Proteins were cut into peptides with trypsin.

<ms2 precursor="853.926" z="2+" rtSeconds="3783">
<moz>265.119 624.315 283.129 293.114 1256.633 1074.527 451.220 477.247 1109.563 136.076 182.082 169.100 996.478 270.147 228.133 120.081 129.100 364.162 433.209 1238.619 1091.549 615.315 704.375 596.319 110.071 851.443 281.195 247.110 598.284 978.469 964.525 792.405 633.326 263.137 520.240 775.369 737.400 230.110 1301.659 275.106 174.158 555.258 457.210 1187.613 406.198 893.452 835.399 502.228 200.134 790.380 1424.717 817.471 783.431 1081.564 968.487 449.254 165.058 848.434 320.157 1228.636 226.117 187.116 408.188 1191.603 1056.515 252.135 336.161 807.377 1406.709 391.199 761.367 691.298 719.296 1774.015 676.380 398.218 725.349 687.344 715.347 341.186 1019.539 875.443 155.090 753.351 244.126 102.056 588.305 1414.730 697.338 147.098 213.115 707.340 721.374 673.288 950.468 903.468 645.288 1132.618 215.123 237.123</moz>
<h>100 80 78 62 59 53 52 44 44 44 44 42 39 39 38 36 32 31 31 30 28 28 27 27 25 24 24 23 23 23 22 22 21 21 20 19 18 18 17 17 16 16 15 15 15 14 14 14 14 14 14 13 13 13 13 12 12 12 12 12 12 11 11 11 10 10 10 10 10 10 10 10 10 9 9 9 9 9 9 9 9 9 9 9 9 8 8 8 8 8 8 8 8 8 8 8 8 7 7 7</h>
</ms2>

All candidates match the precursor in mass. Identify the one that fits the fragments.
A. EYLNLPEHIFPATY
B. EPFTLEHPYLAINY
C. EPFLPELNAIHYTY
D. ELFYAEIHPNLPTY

Candidate A, EYLNLPEHIFPATY. b and y ions that find a matching peak: 17 for A, 2 for B, 3 for C and 6 for D.

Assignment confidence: confident
Peak assignments:
a1	102.056
immonium H	110.071
immonium F	120.081
immonium Y	136.076
y1	182.082
LN internal	228.133
PAT-H2O internal	252.135
a2	265.119
PAT internal	270.147
b2-H2O	275.106
y2	283.129
b2	293.114
PEH internal	364.162
YLN internal	391.199
HIF internal	398.218
b3	406.198
y4-H2O	433.209
y4	451.220
LPEH internal	477.247
b4-H2O	502.228
b4	520.240
y5	598.284
b5-H2O	615.315
PEHIF internal	624.315
b5	633.326
y7	848.434
a8	968.487
b8-H2O	978.469
b8	996.478
y9-H2O	1056.515
y9	1074.527
a9	1081.564
b9-H2O	1091.549
b9	1109.563
y10	1187.613
a10	1228.636
b10-H2O	1238.619
b10	1256.633
y11	1301.659
b12-H2O	1406.709
y12	1414.730
b12	1424.717